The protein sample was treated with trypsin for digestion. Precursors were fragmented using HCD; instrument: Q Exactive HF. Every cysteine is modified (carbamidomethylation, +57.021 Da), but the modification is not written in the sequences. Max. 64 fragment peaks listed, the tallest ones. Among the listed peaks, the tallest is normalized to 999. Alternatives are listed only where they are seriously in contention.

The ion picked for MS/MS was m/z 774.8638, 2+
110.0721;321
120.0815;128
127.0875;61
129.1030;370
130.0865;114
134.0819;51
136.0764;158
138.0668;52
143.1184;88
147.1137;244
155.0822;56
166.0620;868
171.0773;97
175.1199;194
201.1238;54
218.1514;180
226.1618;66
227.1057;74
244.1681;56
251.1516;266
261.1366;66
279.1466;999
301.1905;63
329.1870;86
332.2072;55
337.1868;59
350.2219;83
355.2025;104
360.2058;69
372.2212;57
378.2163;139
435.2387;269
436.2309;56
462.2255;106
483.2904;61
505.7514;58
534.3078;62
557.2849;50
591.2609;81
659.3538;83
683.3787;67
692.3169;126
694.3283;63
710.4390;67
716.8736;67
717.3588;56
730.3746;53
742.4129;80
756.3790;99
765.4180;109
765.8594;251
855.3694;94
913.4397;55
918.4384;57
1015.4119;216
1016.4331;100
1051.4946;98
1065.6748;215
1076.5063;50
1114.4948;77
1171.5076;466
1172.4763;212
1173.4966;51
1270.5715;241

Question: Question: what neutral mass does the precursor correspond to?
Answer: Result 1547.713 Da; calc: (m/z − 1.00728) × 2.

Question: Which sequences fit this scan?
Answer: (fo)-HLVGVCYTEDEAK
Estimated probability: 90%

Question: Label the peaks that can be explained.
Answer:
279.15  b2
166.06  b1
1171.51  y10
129.10  y1-H2O
110.07  immonium H
435.24  b4
251.15  a2
765.86  prec-H2O++
147.11  y1
1270.57  y11
1015.41  y8
218.15  y2
136.08  immonium Y
378.22  b3
692.32  y6
130.09  y1-NH3
462.23  y4
855.37  y7
329.19  y3-H2O
350.22  a3
591.26  y5
360.21  b3-H2O
261.14  b2-H2O
534.31  b5
201.12  y2-NH3
138.07  a1

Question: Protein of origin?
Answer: Cytochrome c1, heme protein, mitochondrial (CYC1, P08574), residues 134 to 146.